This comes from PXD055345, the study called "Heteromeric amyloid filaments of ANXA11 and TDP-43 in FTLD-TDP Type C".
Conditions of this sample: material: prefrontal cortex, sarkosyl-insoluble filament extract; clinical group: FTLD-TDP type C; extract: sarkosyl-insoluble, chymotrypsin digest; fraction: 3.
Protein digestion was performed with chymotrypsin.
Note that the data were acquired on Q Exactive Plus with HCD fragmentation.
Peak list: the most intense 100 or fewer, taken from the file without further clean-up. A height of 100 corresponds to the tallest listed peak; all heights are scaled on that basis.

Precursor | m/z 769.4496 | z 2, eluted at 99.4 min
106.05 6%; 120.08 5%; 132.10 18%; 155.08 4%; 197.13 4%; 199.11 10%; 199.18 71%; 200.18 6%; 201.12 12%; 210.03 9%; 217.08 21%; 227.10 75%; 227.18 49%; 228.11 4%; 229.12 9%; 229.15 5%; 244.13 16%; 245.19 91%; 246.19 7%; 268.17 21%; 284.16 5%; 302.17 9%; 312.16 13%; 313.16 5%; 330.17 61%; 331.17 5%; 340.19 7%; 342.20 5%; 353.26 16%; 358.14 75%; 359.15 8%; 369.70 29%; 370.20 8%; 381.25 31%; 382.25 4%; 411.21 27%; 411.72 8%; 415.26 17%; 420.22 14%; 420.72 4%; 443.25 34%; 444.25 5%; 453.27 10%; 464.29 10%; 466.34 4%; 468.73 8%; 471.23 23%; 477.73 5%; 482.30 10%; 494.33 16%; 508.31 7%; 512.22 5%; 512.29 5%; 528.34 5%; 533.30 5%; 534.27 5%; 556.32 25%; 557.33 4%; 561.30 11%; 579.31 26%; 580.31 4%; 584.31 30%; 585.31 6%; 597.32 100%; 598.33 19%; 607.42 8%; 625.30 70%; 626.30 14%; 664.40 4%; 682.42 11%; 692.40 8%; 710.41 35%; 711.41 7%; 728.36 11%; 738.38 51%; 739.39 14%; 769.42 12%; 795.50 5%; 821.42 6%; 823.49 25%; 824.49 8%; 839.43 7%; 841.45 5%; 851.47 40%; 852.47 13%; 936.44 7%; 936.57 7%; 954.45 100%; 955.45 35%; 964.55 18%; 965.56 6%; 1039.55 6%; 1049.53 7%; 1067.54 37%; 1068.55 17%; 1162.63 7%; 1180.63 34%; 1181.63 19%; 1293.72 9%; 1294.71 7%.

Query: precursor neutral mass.
Applying (m/z − 1.00728) × 2 yields 1536.885 Da.

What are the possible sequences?
LLPEMPGLITDILL
Reliability: 0.99

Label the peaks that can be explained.
597.32 -> PGLITD internal, 245.19 -> y_2, 358.14 -> PEM internal, 199.18 -> a_2, 625.30 -> PEMPGL internal, 330.17 -> ITD internal, 738.38 -> b_7, 227.18 -> b_2, 851.47 -> b_8, 443.25 -> LITD internal, 1180.63 -> b_11, 381.25 -> PGLI internal, 584.31 -> b_5, 471.23 -> LPEM internal, 268.17 -> PGL internal, 598.33 -> PGLITD internal M+1, 1181.63 -> b_11 M+1, 132.10 -> y_1, 964.55 -> b_9, 739.39 -> b_7 M+1, 626.30 -> PEMPGL internal M+1, 312.16 -> ITD-H2O internal, 852.47 -> b_8 M+1, 453.27 -> b_4, 1293.72 -> b_12, 359.15 -> PEM internal M+1, 1294.71 -> b_12 M+1, 246.19 -> y_2 M+1, 936.57 -> y_9-H2O, 340.19 -> LPE internal, 965.56 -> b_9 M+1, 585.31 -> b_5 M+1, 200.18 -> a_2 M+1, 331.17 -> ITD internal M+1, 342.20 -> DIL internal, 313.16 -> ITD-H2O internal M+1, 444.25 -> LITD internal M+1, 382.25 -> PGLI internal M+1

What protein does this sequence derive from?
Methanethiol oxidase (SELENBP1, Q13228), residues 302 to 315.

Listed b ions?
b2, b4, b5, b7, b8, b9, b11 and b12.